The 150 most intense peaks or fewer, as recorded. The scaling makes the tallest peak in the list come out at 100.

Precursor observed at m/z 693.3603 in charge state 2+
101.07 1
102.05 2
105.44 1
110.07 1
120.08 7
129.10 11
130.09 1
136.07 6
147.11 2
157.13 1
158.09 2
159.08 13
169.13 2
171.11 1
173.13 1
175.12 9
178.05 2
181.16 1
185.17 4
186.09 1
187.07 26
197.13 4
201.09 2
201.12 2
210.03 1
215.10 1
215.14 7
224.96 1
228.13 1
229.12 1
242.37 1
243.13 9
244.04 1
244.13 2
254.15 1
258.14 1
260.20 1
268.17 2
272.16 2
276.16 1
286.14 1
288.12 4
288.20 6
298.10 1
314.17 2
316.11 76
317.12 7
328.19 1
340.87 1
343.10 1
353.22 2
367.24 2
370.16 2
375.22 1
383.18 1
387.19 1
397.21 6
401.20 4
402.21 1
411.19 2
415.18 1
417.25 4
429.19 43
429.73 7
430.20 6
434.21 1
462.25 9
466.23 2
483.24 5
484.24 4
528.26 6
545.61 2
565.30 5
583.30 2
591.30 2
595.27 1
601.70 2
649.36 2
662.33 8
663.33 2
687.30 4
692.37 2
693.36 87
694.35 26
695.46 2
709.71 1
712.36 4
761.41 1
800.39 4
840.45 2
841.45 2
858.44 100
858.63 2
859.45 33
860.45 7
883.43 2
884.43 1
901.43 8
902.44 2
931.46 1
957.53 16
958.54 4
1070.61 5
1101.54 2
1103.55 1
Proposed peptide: DAELVPVAESVEK
Probability: 0.99
Close rivals: -
Mods: none | Calculated mass: 1384.7086 Da | Precursor error: -1.8 ppm | Matched intensity: 76% | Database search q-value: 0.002 | From protein: Uncharacterized peptidase YqhT (yqhT, P54518) | Location: 111-123 | Neutral mass: 1384.706 Da | Cleavage: one end was not made by the enzyme | Order not shown by the fragments: D1-A2
Peaks accounted for: E immonium at 102.05 | y1-H2O at 129.10 | y1-NH3 at 130.09 | y1 at 147.11 | a2 at 159.08 | VP-CO internal at 169.13 | VA internal at 171.11 | b2 at 187.07 | VP internal at 197.13 | AE internal at 201.09 | VE-CO internal at 201.12 | EL-CO internal at 215.14 | VE internal at 229.12 | EL internal at 243.13 | y2-H2O at 258.14 | y2 at 276.16 | a3 at 288.12 | b3-H2O at 298.10 | AEL internal at 314.17 | b3 at 316.11 | b3 M+1 at 317.12 | y3 at 375.22 | VAES internal at 387.19 | PVAE internal at 397.21 | a4 at 401.20 | b4-H2O at 411.19 | b4 at 429.19 | y8++ at 429.73 | b4 M+1 at 430.20 | y4 at 462.25 | b5 at 528.26 | y5 at 591.30 | y6 at 662.33 | y6 M+1 at 663.33 | p++ at 693.36 | y7 at 761.41 | y8-H2O at 840.45 | y8 at 858.44 | y8 M+1 at 859.45 | y8 M+2 at 860.45 | y9 at 957.53 | y9 M+1 at 958.54 | y10 at 1070.61

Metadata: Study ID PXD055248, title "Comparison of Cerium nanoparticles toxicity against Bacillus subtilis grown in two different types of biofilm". The biological source of the sample is Bacillus subtilis. Recorded for this sample: strain: NCIB3610. Protease for the digest: trypsin. Instrument used: Q Exactive.